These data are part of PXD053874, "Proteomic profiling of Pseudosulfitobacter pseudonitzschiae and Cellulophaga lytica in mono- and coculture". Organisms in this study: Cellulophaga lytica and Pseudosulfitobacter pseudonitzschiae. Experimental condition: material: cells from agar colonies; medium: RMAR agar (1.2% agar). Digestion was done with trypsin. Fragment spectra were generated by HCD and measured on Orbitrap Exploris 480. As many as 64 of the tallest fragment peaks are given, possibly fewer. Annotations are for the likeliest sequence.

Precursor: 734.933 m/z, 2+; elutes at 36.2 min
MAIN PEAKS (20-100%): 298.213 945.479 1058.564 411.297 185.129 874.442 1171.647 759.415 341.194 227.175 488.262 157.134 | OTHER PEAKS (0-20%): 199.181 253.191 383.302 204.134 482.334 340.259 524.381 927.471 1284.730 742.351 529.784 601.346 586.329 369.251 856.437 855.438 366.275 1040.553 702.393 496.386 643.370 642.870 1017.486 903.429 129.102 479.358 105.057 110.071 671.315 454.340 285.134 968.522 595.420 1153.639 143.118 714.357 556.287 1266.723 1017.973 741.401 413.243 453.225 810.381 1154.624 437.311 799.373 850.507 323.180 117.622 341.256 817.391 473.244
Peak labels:
immonium H 110.071
y1-H2O+ 129.102
a2+ 157.134
b2+ 185.129
int LI-CO 199.181
y2+ 204.134
int LI 227.175
int FH 285.134
b3+ 298.213
y3-H2O+ 323.180
int LIL 340.259
y3+ 341.194
a4+ 383.302
b4+ 411.297
y9++ 473.244
y4+ 488.262
a5+ 496.386
b5+ 524.381
y10++ 529.784
y11++ 586.329
b6+ 595.420
y5+ 601.346
y12++ 642.870
y12++ isotope 643.370
y6+ 702.393
y7-H2O+ 741.401
y7+ 759.415
b9-H2O+ 850.507
y8-H2O+ 856.437
y8+ 874.442
y9-H2O+ 927.471
y9+ 945.479
y10-H2O+ 1040.553
y10+ 1058.564
y11-H2O+ 1153.639
y11-NH3+ 1154.624
y11+ 1171.647
y12-H2O+ 1266.723
y12+ 1284.730
Proposed peptide: ALILLADGTIFHGK
Estimated probability: 99%
Other candidates: n/a
PTMs: none
Bonds covered: 11 of 13
Organism: Cellulophaga lytica
Precursor neutral mass: 1467.851 Da
Order taken from the database: A1-L2, G13-K14